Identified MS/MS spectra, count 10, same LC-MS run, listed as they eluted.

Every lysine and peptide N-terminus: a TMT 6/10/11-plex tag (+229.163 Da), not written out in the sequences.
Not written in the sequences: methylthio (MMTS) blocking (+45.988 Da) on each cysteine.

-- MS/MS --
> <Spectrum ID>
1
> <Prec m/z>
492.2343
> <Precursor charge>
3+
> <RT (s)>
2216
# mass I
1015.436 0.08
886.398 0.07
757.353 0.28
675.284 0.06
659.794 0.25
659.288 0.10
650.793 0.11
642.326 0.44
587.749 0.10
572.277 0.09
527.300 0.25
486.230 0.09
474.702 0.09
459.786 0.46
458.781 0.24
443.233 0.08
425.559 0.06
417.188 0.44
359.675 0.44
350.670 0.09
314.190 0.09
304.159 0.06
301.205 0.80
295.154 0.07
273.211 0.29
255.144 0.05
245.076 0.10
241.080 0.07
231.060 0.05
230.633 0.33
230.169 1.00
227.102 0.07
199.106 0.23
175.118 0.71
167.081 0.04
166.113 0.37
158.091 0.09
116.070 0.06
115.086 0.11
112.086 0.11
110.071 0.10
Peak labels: [(175.118, "y1+"), (166.113, "y2++"), (230.633, "y3++"), (295.154, "y4++"), (359.675, "y5++"), (417.188, "y6++"), (474.702, "y7++"), (587.749, "y9++"), (301.205, "b1+"), (527.300, "b3+"), (642.326, "b4+"), (757.353, "b5+"), (886.398, "b6+"), (1015.436, "b7+"), (650.793, "b9++"), (158.091, "y1-NH3+"), (314.190, "y2-NH3+"), (443.233, "y3-NH3+"), (572.277, "y4-NH3+"), (350.670, "y5-H2O++"), (273.211, "a1+"), (486.230, "parent-H2O+++"), (199.106, "int. PE-CO"), (227.102, "int. PE"), (231.060, "int. DD"), (245.076, "int. ED"), (112.086, "imm(R-NH3)"), (230.169, "tag ion")]
Putative peptide: APEDDEEERR
Confidence: confident
Not ruled out: -

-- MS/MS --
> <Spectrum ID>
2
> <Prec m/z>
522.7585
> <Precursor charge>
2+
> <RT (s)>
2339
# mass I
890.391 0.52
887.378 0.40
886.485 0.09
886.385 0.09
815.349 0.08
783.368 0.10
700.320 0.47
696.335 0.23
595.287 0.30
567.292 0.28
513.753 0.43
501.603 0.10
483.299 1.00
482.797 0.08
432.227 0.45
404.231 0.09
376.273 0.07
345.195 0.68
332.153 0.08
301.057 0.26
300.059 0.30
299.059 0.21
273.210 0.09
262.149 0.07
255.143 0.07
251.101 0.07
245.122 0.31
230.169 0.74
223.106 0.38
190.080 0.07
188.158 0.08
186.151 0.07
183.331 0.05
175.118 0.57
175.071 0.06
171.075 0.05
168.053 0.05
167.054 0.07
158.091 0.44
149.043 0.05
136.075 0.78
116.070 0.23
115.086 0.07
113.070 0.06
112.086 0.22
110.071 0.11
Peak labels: [(175.118, "y1+"), (262.149, "y2+"), (700.320, "y6+"), (345.195, "b1+"), (432.227, "b2+"), (595.287, "b3+"), (696.335, "b4+"), (783.368, "b5+"), (158.091, "y1-NH3+"), (245.122, "y2-NH3+"), (332.153, "y3-NH3+"), (404.231, "a2+"), (567.292, "a3+"), (513.753, "parent-H2O++"), (175.071, "int. SS"), (223.106, "int. SY-CO"), (251.101, "int. SY"), (112.086, "imm(R-NH3)"), (136.075, "imm(Y)"), (230.169, "tag ion")]
Putative peptide: DSYTSSR
Confidence: confident
Not ruled out: -

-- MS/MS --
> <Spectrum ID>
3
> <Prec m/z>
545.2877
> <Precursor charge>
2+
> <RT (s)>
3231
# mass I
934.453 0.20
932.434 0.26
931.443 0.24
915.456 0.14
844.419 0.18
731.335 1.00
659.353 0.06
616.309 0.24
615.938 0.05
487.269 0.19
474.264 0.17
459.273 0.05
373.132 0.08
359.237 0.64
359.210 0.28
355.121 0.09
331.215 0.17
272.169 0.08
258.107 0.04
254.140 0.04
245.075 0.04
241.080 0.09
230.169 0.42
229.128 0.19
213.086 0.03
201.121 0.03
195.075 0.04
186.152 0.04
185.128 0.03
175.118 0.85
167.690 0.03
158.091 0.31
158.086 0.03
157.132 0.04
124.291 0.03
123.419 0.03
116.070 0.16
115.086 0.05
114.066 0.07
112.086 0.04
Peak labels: [(175.118, "y1+"), (359.237, "y3+"), (474.264, "y4+"), (359.210, "b1+"), (487.269, "b2+"), (616.309, "b3+"), (731.335, "b4+"), (844.419, "b5+"), (915.456, "b6+"), (158.091, "y1-NH3+"), (229.128, "y2-NH3+"), (331.215, "a1+"), (459.273, "a2+"), (157.132, "int. LA-CO"), (185.128, "int. LA"), (245.075, "int. ED"), (258.107, "int. QE"), (355.121, "int. QED-H2O"), (373.132, "int. QED"), (112.086, "imm(R-NH3)"), (230.169, "tag ion")]
Putative peptide: EQEDLAR
Confidence: confident
Not ruled out: -

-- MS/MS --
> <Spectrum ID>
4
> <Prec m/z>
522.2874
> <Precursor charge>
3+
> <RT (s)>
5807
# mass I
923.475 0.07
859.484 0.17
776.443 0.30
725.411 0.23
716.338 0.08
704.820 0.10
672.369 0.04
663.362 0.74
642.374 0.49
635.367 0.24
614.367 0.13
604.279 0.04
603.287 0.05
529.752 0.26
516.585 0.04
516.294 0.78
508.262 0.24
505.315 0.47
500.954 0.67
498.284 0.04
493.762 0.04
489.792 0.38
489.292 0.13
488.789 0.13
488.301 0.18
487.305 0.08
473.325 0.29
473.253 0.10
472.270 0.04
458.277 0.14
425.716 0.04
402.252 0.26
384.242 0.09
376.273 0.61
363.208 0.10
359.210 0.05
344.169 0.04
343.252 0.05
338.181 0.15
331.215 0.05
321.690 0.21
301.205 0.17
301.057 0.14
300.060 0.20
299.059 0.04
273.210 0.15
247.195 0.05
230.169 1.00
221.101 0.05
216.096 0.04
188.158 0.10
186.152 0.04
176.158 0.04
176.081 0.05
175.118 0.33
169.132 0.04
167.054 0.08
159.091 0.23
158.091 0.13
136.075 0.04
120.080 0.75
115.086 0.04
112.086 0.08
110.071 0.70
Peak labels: [(376.273, "y1+"), (505.315, "y2+"), (642.374, "y3+"), (321.690, "y3++"), (301.205, "b1+"), (402.252, "b2+"), (516.294, "b3+"), (663.362, "b4+"), (776.443, "b5+"), (923.475, "b6+"), (487.305, "y2-H2O+"), (725.411, "y4-CH4SO+"), (384.242, "b2-H2O+"), (498.284, "b3-H2O+"), (859.484, "b6-CH4SO+"), (273.210, "a1+"), (488.301, "a3+"), (635.367, "a4+"), (500.954, "parent-CH4SO+++"), (216.096, "int. TN"), (110.071, "imm(H)"), (120.080, "imm(F)"), (230.169, "tag ion")]
Putative peptide: ATNFLM[+15.9949]HEK
Confidence: confident
Not ruled out: -

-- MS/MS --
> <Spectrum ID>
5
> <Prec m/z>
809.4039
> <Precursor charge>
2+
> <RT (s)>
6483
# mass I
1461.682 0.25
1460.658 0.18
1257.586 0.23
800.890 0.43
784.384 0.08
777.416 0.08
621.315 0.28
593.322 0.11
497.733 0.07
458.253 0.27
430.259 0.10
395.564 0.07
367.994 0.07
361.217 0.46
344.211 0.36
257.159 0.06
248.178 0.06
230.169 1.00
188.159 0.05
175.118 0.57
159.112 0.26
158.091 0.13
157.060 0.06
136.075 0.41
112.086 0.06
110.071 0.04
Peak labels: [(175.118, "y1+"), (361.217, "y3+"), (344.211, "b1+"), (458.253, "b2+"), (621.315, "b3+"), (784.384, "b4+"), (1257.586, "b9+"), (158.091, "y1-NH3+"), (257.159, "y2-NH3+"), (430.259, "a2+"), (593.322, "a3+"), (800.890, "parent-NH3++"), (112.086, "imm(R-NH3)"), (136.075, "imm(Y)"), (230.169, "tag ion")]
Putative peptide: NNYYGTSIDSVR
Confidence: confident
Not ruled out: -

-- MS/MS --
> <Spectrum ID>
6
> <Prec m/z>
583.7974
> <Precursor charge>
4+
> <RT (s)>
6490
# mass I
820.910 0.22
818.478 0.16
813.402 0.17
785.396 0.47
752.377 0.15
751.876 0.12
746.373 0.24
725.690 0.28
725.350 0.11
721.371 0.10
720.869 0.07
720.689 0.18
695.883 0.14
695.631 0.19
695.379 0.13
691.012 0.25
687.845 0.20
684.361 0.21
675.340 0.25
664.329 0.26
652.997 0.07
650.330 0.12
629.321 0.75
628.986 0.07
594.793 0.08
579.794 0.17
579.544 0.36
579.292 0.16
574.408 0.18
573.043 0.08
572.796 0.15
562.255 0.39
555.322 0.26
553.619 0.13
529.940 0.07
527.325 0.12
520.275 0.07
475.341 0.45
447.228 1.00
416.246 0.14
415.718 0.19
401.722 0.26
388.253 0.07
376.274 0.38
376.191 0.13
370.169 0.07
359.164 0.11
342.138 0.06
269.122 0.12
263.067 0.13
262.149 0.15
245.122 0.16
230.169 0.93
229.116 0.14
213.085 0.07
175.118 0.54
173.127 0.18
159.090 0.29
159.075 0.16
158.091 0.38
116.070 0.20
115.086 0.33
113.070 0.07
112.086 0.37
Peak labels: [(175.118, "y1+"), (262.149, "y2+"), (376.191, "y3+"), (447.228, "y4+"), (562.255, "y5+"), (675.340, "y6+"), (746.373, "y7+"), (572.796, "y10++"), (687.845, "y12++"), (751.876, "y13++"), (416.246, "b1+"), (415.718, "b4++"), (594.793, "b7++"), (629.321, "b13+++"), (652.997, "b14+++"), (691.012, "b15+++"), (158.091, "y1-NH3+"), (245.122, "y2-NH3+"), (359.164, "y3-NH3+"), (555.322, "b2-NH3+"), (684.361, "b3-NH3+"), (813.402, "b4-NH3+"), (664.329, "b8-NH3++"), (720.869, "b9-NH3++"), (785.396, "b10-NH3++"), (820.910, "b11-NH3++"), (388.253, "a1+"), (579.292, "parent-H2O++++"), (579.544, "parent-NH3++++"), (229.116, "int. LD"), (112.086, "imm(R-NH3)"), (159.090, "imm(W)"), (230.169, "tag ion"), (579.794, "parent-NH3++++ iso1"), (721.371, "b9-NH3++ iso1"), (752.377, "y13++ iso1")]
Putative peptide: WREEQTERLEALDANSR
Confidence: confident
Not ruled out: -

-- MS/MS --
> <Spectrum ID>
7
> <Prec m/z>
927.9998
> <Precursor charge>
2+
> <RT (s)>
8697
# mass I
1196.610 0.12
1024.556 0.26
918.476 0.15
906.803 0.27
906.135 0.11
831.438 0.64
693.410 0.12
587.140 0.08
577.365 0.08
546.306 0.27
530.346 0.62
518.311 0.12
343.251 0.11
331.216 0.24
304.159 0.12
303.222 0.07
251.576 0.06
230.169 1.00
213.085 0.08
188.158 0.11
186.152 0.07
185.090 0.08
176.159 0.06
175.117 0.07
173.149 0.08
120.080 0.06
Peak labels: [(530.346, "y3+"), (693.410, "y4+"), (1024.556, "y7+"), (1196.610, "y9+"), (331.216, "b1+"), (546.306, "b3+"), (831.438, "b6+"), (918.476, "b7+"), (303.222, "a1+"), (518.311, "a3+"), (185.090, "int. SP"), (120.080, "imm(F)"), (230.169, "tag ion")]
Putative peptide: TSQLGDSPFYPGK
Confidence: confident
Not ruled out: -

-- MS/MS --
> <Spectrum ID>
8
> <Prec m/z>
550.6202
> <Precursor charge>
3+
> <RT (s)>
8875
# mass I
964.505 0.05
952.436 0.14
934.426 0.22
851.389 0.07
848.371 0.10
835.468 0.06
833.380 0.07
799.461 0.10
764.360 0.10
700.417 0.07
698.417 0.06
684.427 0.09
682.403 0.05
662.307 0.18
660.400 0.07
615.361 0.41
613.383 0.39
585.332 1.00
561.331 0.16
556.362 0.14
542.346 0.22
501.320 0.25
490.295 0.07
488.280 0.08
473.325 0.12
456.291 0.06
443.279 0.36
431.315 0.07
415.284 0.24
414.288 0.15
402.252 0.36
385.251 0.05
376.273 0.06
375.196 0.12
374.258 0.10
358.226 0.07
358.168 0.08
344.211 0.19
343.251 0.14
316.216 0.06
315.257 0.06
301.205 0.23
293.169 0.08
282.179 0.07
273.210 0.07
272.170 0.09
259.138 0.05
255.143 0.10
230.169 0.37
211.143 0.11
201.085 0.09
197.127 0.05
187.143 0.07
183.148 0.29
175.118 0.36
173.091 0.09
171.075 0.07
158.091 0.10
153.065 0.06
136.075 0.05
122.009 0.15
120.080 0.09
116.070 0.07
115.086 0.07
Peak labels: [(175.118, "y1+"), (375.196, "y3+"), (488.280, "y4+"), (585.332, "y5+"), (293.169, "y5++"), (698.417, "y6+"), (799.461, "y7+"), (301.205, "b1+"), (402.252, "b2+"), (501.320, "b3+"), (615.361, "b4+"), (764.360, "b5+"), (851.389, "b6+"), (952.436, "b7+"), (158.091, "y1-NH3+"), (358.168, "y3-NH3+"), (833.380, "b6-H2O+"), (934.426, "b7-H2O+"), (273.210, "a1+"), (374.258, "a2+"), (473.325, "a3+"), (173.091, "int. AE-CO"), (183.148, "int. IP-CO"), (201.085, "int. AE"), (211.143, "int. IP"), (282.179, "int. PIA"), (230.169, "tag ion")]
Putative peptide: ATVNCSTIPIAER
Confidence: confident
Not ruled out: -

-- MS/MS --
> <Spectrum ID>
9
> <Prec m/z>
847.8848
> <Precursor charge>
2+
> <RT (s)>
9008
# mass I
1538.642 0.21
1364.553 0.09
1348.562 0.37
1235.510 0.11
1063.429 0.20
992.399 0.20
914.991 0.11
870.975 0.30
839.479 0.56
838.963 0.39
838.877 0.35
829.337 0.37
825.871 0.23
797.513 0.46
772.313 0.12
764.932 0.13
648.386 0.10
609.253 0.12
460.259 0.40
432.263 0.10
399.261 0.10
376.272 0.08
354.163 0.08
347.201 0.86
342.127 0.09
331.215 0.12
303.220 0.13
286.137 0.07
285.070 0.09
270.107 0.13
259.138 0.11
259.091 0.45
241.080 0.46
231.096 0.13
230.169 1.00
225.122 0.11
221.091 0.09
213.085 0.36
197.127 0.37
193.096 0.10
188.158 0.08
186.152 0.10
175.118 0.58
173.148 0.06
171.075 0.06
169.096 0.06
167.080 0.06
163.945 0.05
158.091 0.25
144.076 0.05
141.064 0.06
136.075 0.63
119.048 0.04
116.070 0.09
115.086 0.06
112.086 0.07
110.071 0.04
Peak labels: [(175.118, "y1+"), (347.201, "y3+"), (1235.510, "y11+"), (1364.553, "y12+"), (331.215, "b1+"), (460.259, "b2+"), (609.253, "b3+"), (772.313, "b4+"), (829.337, "b5+"), (992.399, "b6+"), (1063.429, "b7+"), (1348.562, "b10+"), (158.091, "y1-NH3+"), (259.138, "y2-NH3+"), (303.220, "a1+"), (432.263, "a2+"), (838.877, "parent-H2O++"), (193.096, "int. YG-CO"), (221.091, "int. YG"), (286.137, "int. LGD"), (112.086, "imm(R-NH3)"), (136.075, "imm(Y)"), (230.169, "tag ion")]
Putative peptide: TECYGYALGDATR
Confidence: confident
Not ruled out: -

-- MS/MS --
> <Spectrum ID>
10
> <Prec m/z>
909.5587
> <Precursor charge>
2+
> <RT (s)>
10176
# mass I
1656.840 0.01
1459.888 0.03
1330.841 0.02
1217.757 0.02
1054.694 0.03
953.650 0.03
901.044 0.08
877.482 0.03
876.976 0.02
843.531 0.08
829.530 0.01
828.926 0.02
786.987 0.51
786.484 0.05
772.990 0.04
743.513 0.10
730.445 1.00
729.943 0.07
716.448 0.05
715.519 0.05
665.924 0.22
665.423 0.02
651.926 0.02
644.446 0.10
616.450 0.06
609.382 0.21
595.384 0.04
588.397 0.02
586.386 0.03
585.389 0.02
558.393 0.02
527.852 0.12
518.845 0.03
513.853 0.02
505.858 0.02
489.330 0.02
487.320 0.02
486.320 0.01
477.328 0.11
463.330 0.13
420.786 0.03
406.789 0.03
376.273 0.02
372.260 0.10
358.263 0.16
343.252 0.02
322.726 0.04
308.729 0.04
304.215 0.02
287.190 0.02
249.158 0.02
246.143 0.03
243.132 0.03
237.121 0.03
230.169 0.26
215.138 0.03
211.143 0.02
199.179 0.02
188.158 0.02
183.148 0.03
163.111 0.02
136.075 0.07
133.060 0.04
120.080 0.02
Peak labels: [(133.060, "y1+"), (246.143, "y2+"), (287.190, "b1+"), (644.446, "b2+"), (743.513, "b3+"), (953.650, "b5+"), (1054.694, "b6+"), (527.852, "b6++"), (1217.757, "b7+"), (609.382, "b7++"), (1330.841, "b8+"), (665.924, "b8++"), (1459.888, "b9+"), (730.445, "b9++"), (786.987, "b10++"), (843.531, "b11++"), (518.845, "b6-H2O++"), (616.450, "a2+"), (715.519, "a3+"), (901.044, "parent-NH3++"), (183.148, "int. PI-CO"), (211.143, "int. PI"), (215.138, "int. IT"), (243.132, "int. LE"), (136.075, "imm(Y)"), (230.169, "tag ion")]
Putative peptide: GKVPITYLELLN
Confidence: confident
Not ruled out: -

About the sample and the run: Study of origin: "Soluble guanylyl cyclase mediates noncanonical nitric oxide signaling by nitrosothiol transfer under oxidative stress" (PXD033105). Species in the dataset: Mus musculus and Rattus norvegicus. The study asks how soluble guanylyl cyclase (GC1) alpha subunit transfers nitrosothiols to other proteins (transnitrosation) under oxidative stress, including to oxidized thioredoxin 1 and RhoA. Cysteine S-nitrosation targets were identified by TMT-labelled quantitative proteomics with biotin-switch enrichment of modified peptides. Proteolytic enzyme: trypsin. The mass spectrometer used for acquisition was Q Exactive HF.